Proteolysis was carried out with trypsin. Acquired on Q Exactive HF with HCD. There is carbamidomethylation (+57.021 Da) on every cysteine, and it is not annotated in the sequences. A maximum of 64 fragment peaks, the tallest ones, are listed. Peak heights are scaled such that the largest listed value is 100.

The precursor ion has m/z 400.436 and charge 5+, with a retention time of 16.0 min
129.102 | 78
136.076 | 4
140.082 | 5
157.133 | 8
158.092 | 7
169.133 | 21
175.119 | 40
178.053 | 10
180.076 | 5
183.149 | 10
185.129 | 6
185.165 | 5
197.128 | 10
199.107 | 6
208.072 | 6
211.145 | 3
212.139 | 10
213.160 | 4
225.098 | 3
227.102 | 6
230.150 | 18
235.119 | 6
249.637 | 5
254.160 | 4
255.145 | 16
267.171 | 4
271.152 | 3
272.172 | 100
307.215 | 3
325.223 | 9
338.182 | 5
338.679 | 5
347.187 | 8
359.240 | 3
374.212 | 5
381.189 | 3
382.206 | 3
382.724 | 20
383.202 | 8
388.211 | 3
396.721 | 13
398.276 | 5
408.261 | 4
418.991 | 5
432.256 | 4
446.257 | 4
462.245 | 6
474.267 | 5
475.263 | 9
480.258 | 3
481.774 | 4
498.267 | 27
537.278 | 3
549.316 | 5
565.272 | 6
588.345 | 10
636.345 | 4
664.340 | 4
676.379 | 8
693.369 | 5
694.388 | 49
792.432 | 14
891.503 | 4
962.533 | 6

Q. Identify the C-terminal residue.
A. Arginine, R.

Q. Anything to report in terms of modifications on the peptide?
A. No modifications to list.

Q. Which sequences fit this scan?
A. KVSPHSGVVALTKPVPEPR, confident, 99%

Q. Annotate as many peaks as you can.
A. 157.133 -> internal AL-CO | 158.092 -> y1-NH3 | 169.133 -> internal PV-CO | 175.119 -> y1 | 185.129 -> internal AL | 197.128 -> internal PV | 199.107 -> internal PE-CO | 211.145 -> b2-NH3 | 212.139 -> internal TK-H2O | 225.098 -> internal HS | 227.102 -> internal PE | 230.150 -> internal TK | 235.119 -> internal PH | 249.637 -> y4^2+ | 254.160 -> y2-H2O | 255.145 -> y2-NH3 | 272.172 -> y2 | 325.223 -> internal KPV | 338.182 -> b7-H2O^2+ | 347.187 -> b7^2+ | 381.189 -> internal HSGV | 383.202 -> y3-H2O | 388.211 -> b8-NH3^2+ | 396.721 -> b8^2+ | 446.257 -> b9^2+ | 480.258 -> y4-H2O | 481.774 -> b10^2+ | 498.267 -> y4 | 549.316 -> b5 | 636.345 -> b6 | 676.379 -> y6-H2O | 693.369 -> b7 | 694.388 -> y6 | 792.432 -> b8 | 891.503 -> b9 | 962.533 -> b10

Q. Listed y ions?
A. y1, y2, y4 and y6.